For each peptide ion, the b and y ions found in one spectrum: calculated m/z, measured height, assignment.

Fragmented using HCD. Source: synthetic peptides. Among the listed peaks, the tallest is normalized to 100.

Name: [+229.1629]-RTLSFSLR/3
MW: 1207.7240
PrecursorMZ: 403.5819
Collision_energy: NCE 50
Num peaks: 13
175.119 100 y1
193.639 11 b1++
244.163 7 b2++
288.203 9 y2
300.705 2 b3++
375.235 17 y3
386.271 6 b1
487.319 1 b2
522.303 6 y4
600.403 2 b3
609.336 7 y5
687.435 3 b4
722.420 2 y6

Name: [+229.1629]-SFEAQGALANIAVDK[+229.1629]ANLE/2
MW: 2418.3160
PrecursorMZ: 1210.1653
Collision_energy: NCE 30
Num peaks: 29
261.145 1 y2
317.202 33 b1
464.271 28 b2
593.313 87 b3
658.375 2 y10++
664.350 59 b4
792.409 70 b5
803.482 100 y5
849.430 27 b6
918.509 40 y6
920.468 53 b7
987.557 39 b15++
1017.578 19 y7
1023.075 41 b16++
1033.552 42 b8
1080.097 52 b17++
1088.615 39 y8
1104.589 28 b9
1136.639 49 b18++
1218.632 19 b10
1315.742 15 y10
1331.716 13 b11
1386.779 13 y11
1402.753 6 b12
1499.863 6 y12
1501.821 4 b13
1570.900 1 y13
1616.848 4 b14
1627.922 4 y14

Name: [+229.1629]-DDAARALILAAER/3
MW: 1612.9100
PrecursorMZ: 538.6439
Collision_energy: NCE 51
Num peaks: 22
175.119 100 y1
304.162 7 y2
345.197 22 b1
375.199 9 y3
379.703 25 b5++
415.222 17 b6++
446.236 27 y4
460.224 87 b2
471.764 37 b7++
506.817 1 y9++
528.306 32 b8++
531.261 56 b3
559.320 33 y5
577.854 9 y11++
584.848 19 b9++
602.298 27 b4
620.367 7 b10++
635.367 4 y12++
672.404 22 y6
856.525 15 y8
942.521 2 b7
1055.605 4 b8

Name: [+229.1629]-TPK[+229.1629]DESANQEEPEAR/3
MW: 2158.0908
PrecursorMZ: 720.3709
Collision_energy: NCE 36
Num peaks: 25
175.119 27 y1
246.156 78 y2
331.218 39 b1
393.268 3 b3++
450.781 82 b4++
472.251 61 y4
515.303 25 b5++
558.819 16 b6++
594.337 17 b7++
601.294 23 y5
651.359 23 b8++
715.388 34 b9++
730.337 12 y6
779.909 62 b10++
844.431 83 b11++
858.395 6 y7
892.957 3 b12++
914.947 100 y14++
957.478 44 b13++
972.438 11 y8
992.997 15 b14++
1043.475 6 y9
1130.507 13 y10
1259.550 29 y11
1374.577 3 y12

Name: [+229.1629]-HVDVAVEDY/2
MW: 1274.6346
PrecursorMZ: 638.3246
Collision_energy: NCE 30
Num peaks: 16
182.081 47 y1
297.108 27 y2
340.700 73 b4++
367.229 12 b1
376.219 100 b5++
425.753 9 b6++
426.151 3 y3
466.298 12 b2
490.274 6 b7++
547.788 8 b8++
581.324 41 b3
680.393 38 b4
751.430 97 b5
850.498 29 b6
979.541 16 b7
1094.568 8 b8

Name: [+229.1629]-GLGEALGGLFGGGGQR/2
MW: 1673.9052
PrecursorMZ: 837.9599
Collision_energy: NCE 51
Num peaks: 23
175.119 62 y1
287.192 99 b1
303.178 7 y2
360.199 7 y3
400.276 37 b2
417.220 7 y4
457.297 38 b3
474.242 9 y5
531.263 12 y6
586.340 100 b4
657.377 65 b5
678.332 8 y7
770.461 14 b6
791.416 2 y8
827.482 20 b7
848.437 5 y9
884.504 31 b8
905.459 8 y10
997.588 5 b9
1018.543 4 y11
1089.580 7 y12
1275.644 3 y14
1500.801 2 b15

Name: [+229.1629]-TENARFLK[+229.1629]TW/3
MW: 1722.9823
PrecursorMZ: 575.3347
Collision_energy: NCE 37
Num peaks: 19
205.097 24 y1
306.145 33 y2
331.218 28 b1
401.224 59 b5++
460.260 62 b2
462.281 2 y5++
474.759 10 b6++
531.301 12 b7++
540.332 14 y6++
574.303 100 b3
575.850 24 y7++
632.872 66 y8++
645.341 50 b4
663.403 83 y3
697.393 31 y9++
776.487 66 y4
801.442 3 b5
923.555 64 y5
1061.594 17 b7

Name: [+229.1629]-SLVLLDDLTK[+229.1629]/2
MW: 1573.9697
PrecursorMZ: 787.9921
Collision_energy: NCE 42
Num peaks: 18
317.202 93 b1
376.276 47 y1
430.286 100 b2
477.323 28 y2
529.355 78 b3
590.407 30 y3
642.439 34 b4
705.434 18 y4
755.523 8 b5
820.461 11 y5
870.550 11 b6
933.545 11 y6
985.577 17 b7
1046.630 9 y7
1098.661 3 b8
1145.698 4 y8
1199.708 1 b9
1258.782 1 y9

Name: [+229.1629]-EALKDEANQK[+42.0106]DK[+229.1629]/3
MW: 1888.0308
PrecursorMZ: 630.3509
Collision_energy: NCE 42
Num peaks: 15
331.208 4 y3++
376.276 100 y1
430.250 1 b2
491.303 93 y2
661.408 39 y3
671.429 10 b4
786.456 23 b5
789.467 9 y4
903.510 6 y5
915.498 13 b6
974.547 2 y6
986.536 4 b7
1100.578 4 b8
1103.589 2 y7
1228.637 3 b9

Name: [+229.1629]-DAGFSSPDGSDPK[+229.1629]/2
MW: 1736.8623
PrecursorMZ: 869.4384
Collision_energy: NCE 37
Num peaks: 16
345.197 13 b1
376.276 7 y1
416.234 6 b2
473.256 9 b3
473.328 100 y2
588.355 1 y3
620.324 10 b4
707.356 10 b5
732.409 6 y5
794.388 9 b6
944.489 4 y7
1006.468 9 b8
1031.521 1 y8
1118.553 1 y9
1150.521 1 b10
1265.548 15 b11

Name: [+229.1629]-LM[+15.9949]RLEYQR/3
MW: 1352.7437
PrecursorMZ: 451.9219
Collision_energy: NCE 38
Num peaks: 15
175.119 100 y1
233.624 5 y3++
303.178 21 y2
323.699 6 b3++
343.254 41 b1
354.687 2 y5++
380.241 2 b4++
432.738 19 y6++
444.762 18 b5++
466.241 72 y3
490.290 4 b2
526.294 5 b6++
590.323 3 b7++
595.283 35 y4
708.367 22 y5

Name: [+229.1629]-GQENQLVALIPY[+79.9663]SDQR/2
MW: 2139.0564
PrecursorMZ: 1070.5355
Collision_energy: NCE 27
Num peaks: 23
175.119 7 y1
287.192 2 b1
303.178 64 y2
415.250 3 b2
418.204 2 y3
505.237 4 y4
544.293 8 b3
658.336 5 b4
748.266 2 y5
786.394 9 b5
845.319 100 y6
899.478 16 b6
958.403 24 y7
998.547 30 b7
1069.584 19 b8
1071.487 28 y8
1142.524 24 y9
1182.668 30 b9
1241.593 7 y10
1295.752 62 b10
1354.677 4 y11
1596.778 3 y13
1837.893 12 b14

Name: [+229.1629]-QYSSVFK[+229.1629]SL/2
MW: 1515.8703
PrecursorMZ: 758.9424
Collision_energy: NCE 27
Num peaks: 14
358.229 74 b1
521.292 30 b2
576.392 18 y3
608.324 18 b3
649.879 100 b7++
693.395 57 b8++
695.356 13 b4
723.460 31 y4
794.425 27 b5
822.529 14 y5
909.561 15 y6
941.493 15 b6
996.593 25 y7
1159.656 57 y8